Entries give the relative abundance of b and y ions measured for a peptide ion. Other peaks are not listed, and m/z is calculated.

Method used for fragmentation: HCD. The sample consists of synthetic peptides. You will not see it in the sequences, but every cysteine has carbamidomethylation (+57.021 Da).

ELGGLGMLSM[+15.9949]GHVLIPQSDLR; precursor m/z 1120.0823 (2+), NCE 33
{715.373, 999} y6
{288.203, 360} y2
{941.541, 218} y8
{828.457, 163} y7
{1040.610, 134} y9
{175.119, 119} y1
{1234.690, 115} y11
{1524.791, 71} b15
{1411.707, 68} b14
{1062.496, 51} b11
{1177.669, 50} y10
{1298.623, 44} b13
{1468.758, 39} y13
{1199.555, 35} b12
{658.323, 30} b7
{1381.726, 26} y12
{885.456, 22} y16^2
{403.230, 21} y3
{527.282, 20} b6
{357.177, 19} b4
{490.262, 19} y4
{618.321, 16} y5
{771.407, 16} b8
{970.508, 15} y18^2
{243.134, 13} b2
{691.366, 10} y12^2

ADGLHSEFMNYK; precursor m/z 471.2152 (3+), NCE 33
{147.113, 999} y1
{918.403, 729} y7
{528.234, 410} y8^2
{310.176, 406} y2
{187.071, 295} b2
{424.219, 243} y3
{702.328, 161} y5
{555.260, 152} y4
{831.371, 142} y6
{670.801, 109} y11^2
{1055.462, 106} y8
{613.287, 87} y10^2
{357.177, 66} b4
{584.776, 43} y9^2
{244.093, 33} b3

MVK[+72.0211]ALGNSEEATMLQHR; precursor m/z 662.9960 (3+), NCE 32
{175.119, 999} y1
{312.178, 865} y2
{856.446, 788} y7
{231.116, 706} b2
{743.359, 703} y13^2
{431.232, 657} b3
{553.320, 568} y4
{686.817, 516} y12^2
{440.236, 433} y3
{985.488, 411} y8
{785.409, 410} y6
{684.361, 351} y5
{502.269, 349} b4
{652.314, 307} b12^2
{1201.563, 306} y10
{601.285, 297} y10^2
{786.418, 266} b7
{1114.531, 265} y9
{216.120, 226} b3^2
{1372.627, 191} y12
{778.878, 166} y14^2
{615.353, 137} b5
{393.208, 70} y6^2
{878.936, 64} y15^2
{501.750, 61} b9^2
{393.713, 44} b7^2
{1202.572, 37} b11
{1303.620, 29} b12
{277.164, 28} y4^2
{1131.535, 18} b10